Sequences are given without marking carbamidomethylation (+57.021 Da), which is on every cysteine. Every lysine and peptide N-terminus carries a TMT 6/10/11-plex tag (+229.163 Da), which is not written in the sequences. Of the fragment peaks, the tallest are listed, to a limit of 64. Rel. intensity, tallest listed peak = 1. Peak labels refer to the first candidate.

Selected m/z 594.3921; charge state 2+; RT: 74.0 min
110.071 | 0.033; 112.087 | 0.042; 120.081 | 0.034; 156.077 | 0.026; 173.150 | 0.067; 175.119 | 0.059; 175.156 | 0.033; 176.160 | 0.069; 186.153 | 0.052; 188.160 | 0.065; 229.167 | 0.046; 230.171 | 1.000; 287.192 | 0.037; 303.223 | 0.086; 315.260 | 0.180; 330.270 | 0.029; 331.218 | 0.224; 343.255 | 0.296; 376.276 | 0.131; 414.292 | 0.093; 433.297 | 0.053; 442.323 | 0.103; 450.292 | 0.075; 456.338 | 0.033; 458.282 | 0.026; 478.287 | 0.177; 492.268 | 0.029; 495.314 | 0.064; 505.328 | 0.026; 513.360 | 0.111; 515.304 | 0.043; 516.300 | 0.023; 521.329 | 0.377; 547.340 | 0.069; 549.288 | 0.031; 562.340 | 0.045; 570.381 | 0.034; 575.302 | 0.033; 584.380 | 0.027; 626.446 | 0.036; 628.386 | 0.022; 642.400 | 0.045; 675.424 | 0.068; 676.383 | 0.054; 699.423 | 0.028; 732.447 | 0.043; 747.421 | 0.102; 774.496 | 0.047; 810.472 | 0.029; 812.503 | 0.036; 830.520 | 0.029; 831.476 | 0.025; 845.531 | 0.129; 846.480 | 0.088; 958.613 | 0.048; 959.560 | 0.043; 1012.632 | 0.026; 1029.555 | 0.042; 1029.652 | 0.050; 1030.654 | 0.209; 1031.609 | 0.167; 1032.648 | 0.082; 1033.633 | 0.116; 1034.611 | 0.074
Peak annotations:
376.276 → y1
433.297 → y2
562.340 → y3
675.424 → y4
774.496 → y5
845.531 → y6
343.255 → b1
414.292 → b2
513.360 → b3
626.446 → b4
812.503 → b6
315.260 → a1
230.171 → tag ion
Top hit: LAVLEGK [confident]
Modifications: only the fixed ones; Calculated mass: 1186.7691 Da; Intensity explained: 40%; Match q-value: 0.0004
Probably mixed in: LVAEGNK/2 at m/z 594.87, with b2 442.323, y3 547.340, b4 642.400, y4 676.383, b5 699.423, y5 747.421, y6 846.480

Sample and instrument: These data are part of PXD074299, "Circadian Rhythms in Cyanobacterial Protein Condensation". The origin of the sample is Synechococcus elongatus PCC 7942 = FACHB-805. Peptides were generated by digestion with trypsin. These are HCD spectra acquired on Orbitrap Fusion Lumos.